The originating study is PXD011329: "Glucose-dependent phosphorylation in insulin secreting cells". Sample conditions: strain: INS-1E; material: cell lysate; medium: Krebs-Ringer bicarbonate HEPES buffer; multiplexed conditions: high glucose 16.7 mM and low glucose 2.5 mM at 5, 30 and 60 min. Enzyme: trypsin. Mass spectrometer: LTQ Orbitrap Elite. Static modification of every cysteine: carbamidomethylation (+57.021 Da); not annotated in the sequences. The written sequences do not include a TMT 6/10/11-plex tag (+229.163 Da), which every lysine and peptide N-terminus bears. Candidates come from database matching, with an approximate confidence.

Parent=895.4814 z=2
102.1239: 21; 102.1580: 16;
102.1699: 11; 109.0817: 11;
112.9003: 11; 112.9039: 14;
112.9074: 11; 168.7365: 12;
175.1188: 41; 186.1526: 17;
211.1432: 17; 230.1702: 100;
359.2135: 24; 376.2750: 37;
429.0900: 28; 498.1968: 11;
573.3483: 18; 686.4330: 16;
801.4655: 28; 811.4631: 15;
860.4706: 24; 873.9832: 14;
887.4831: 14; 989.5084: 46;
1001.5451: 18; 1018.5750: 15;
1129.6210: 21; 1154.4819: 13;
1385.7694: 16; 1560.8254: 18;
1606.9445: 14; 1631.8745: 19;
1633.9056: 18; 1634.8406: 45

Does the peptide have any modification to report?
None.

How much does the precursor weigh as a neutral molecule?
1788.948 Da, from (m/z − 1.00728) × 2.

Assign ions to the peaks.
230.1702 → tag ion
989.5084 → y8
175.1188 → y1
801.4655 → b5
359.2135 → b1
860.4706 → y7
1129.6210 → b8
1001.5451 → b7
573.3483 → b3
686.4330 → b4

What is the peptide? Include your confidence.
- ETLLDEAQPLFER	0.99

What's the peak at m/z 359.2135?
m/z: 359.2135 | Ion: b1 | Description: the first residue (E), charge 1+

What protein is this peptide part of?
Deoxyhypusine hydroxylase (Dohh, Q5PPJ4), residues 164 to 176 (other genes whose proteins hold it: 1).

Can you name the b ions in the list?
b1, b3, b4, b5, b7 and b8.